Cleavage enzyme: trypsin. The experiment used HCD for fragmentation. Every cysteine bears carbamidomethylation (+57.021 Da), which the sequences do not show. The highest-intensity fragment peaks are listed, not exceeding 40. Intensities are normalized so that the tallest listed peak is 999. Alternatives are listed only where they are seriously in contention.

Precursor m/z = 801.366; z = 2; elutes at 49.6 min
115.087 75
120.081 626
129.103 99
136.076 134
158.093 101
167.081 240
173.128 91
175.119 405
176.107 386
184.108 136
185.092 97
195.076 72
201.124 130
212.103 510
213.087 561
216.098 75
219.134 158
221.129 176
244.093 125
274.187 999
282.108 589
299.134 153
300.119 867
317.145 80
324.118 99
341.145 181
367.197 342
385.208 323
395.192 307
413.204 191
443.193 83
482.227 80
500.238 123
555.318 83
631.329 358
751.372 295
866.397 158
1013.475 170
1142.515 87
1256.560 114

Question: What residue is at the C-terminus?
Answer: R, that is, arginine.

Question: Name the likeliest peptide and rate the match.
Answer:
#1 FTPNEFDSFQDVR 99%

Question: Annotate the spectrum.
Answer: [(274.187, "y2"), (120.081, "immonium F"), (175.119, "y1"), (751.372, "y6"), (341.145, "internal-PNE"), (221.129, "a2"), (1013.475, "y8"), (866.397, "y7"), (500.238, "y4-NH3"), (1256.560, "y10"), (158.093, "y1-NH3"), (1142.515, "y9"), (443.193, "b4-NH3")]

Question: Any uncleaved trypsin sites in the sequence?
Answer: Zero missed sites.

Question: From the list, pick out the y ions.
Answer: y1, y2, y6, y7, y8, y9 and y10.